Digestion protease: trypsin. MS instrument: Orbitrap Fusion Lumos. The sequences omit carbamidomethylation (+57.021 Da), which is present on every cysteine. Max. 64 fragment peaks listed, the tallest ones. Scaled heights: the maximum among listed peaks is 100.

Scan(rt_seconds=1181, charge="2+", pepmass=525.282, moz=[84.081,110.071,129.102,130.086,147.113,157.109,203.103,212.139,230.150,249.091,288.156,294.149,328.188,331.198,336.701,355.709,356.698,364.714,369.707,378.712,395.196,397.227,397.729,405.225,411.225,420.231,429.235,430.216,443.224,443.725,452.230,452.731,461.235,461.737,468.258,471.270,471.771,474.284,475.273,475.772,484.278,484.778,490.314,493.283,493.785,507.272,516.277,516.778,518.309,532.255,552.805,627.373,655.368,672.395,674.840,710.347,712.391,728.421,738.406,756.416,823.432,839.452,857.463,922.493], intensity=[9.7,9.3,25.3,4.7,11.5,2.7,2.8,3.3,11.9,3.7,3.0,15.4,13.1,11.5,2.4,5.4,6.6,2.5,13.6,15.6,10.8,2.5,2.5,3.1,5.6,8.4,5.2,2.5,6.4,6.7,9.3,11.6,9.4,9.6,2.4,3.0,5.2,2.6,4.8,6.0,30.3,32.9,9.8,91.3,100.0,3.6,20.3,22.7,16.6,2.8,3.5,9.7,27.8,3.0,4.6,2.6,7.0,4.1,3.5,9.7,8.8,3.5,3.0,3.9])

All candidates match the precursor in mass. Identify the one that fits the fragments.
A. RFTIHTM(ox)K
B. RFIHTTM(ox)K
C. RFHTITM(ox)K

Answer: A (RFTIHTM(ox)K).

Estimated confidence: 99%
Peak annotations:
- imm. K-NH3, 84.081
- imm. H, 110.071
- y1-H2O+, 129.102
- y1-NH3+, 130.086
- y1+, 147.113
- y2-CH4SO+, 230.150
- y2+, 294.149
- b5++, 328.188
- y3-CH4SO+, 331.198
- b6-H2O++, 369.707
- b6++, 378.712
- y3+, 395.196
- b3+, 405.225
- b7-H2O++, 443.224
- b7-H2O++ isotope, 443.725
- b7++, 452.230
- y4-CH4SO+, 468.258
- a4+, 490.314
- parent-CH4SO++, 493.283
- parent-CH4SO++ isotope, 493.785
- parent-H2O++, 516.277
- parent-H2O++ isotope, 516.778
- b4+, 518.309
- y4+, 532.255
- a5+, 627.373
- b5+, 655.368
- a6+, 728.421
- b6-H2O+, 738.406
- b6+, 756.416
- b7-CH4SO+, 839.452